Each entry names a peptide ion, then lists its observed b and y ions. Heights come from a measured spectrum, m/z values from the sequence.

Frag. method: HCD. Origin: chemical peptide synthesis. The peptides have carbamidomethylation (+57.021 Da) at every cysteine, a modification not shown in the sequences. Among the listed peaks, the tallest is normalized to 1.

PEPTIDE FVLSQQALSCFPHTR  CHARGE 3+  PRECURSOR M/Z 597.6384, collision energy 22
247.14  0.260 b2+
360.23  0.060 b3+
447.26  0.020 b4+
452.71  0.040 y7++
509.25  0.040 y8++
510.28  0.070 y4+
544.77  0.050 y9++
608.80  0.070 y10++
657.35  0.020 y5+
672.83  0.080 y11++
716.34  0.390 y12++
772.89  1.000 y13++
774.41  0.020 b7+
817.38  0.030 y6+
822.42  0.050 y14++
904.41  0.060 y7+
1017.49  0.030 y8+
1088.53  0.020 y9+

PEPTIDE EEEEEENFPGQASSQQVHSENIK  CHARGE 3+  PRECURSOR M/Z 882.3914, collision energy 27
147.11  0.010 y1+
259.09  0.170 b2+
374.24  0.020 y3+
388.14  0.090 b3+
503.28  0.010 y4+
517.18  0.040 b4+
585.30  0.020 y10++
590.31  0.050 y5+
628.82  0.050 y11++
646.22  0.030 b5+
664.33  0.070 y12++
727.37  0.060 y6+
728.36  0.040 y13++
756.87  0.060 y14++
775.26  0.020 b6+
805.40  1.000 y15++
826.44  0.020 y7+
878.93  0.200 y16++
889.31  0.020 b7+
935.96  0.120 y17++
954.50  0.020 y8+
1000.48  0.090 y18++
1036.37  0.040 b8+
1065.00  0.080 y19++
1129.52  0.040 y20++
1169.59  0.020 y10+
1194.04  0.030 y21++
1256.62  0.030 y11+
1327.66  0.020 y12+
1609.79  0.030 y15+

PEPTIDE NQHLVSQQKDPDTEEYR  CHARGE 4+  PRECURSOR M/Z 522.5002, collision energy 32
175.12  0.260 y1+
243.11  0.080 b2+
247.13  0.020 b4++
296.66  0.050 b5++
338.18  0.700 y2+
340.18  0.050 b6++
349.16  0.080 y5++
380.17  0.330 b3+
404.21  0.030 b7++
455.20  0.060 y7++
464.23  0.030 b12+++
467.22  1.000 y3+
493.25  0.470 b4+
499.23  0.010 y12+++
576.76  0.070 y9++
589.80  0.280 b10++
592.32  0.330 b5+
596.27  0.620 y4+
638.33  0.020 b11++
640.79  0.030 y10++
658.32  0.010 y16+++
695.84  0.290 b12++
697.32  0.450 y5+
746.36  0.080 b13++
748.34  0.110 y12++
797.87  0.010 y13++
807.41  0.050 b7+
812.34  0.050 y6+
909.39  0.260 y7+
935.47  0.060 b8+
1024.42  0.100 y8+
1152.52  0.020 y9+
1178.59  0.030 b10+

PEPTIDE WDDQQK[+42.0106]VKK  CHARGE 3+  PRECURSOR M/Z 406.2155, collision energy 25
147.11  0.080 y1+
275.21  0.070 y2+
374.28  0.070 y3+
400.75  0.110 y6++
417.14  0.030 b3+
458.27  0.250 y7++
515.78  1.000 y8++
544.38  0.080 y4+
545.20  0.010 b4+
672.44  0.040 y5+
673.26  0.030 b5+

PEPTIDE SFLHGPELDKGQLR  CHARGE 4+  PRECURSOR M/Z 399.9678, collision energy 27
175.12  0.060 y1+
235.11  0.080 b2+
243.13  0.020 b4++
288.20  0.040 y2+
301.19  0.130 y5++
352.53  0.050 y9+++
358.71  0.130 y6++
415.25  0.210 y7++
416.26  0.060 y3+
417.23  0.990 y11+++
454.92  0.660 y12+++
473.28  0.410 y4+
479.77  0.080 y8++
503.94  0.220 y13+++
528.30  0.160 y9++
556.81  1.000 y10++
601.38  0.130 y5+
625.34  0.340 y11++
716.40  0.120 y6+
768.37  0.020 b7+
829.49  0.060 y7+
958.53  0.030 y8+
1055.58  0.010 y9+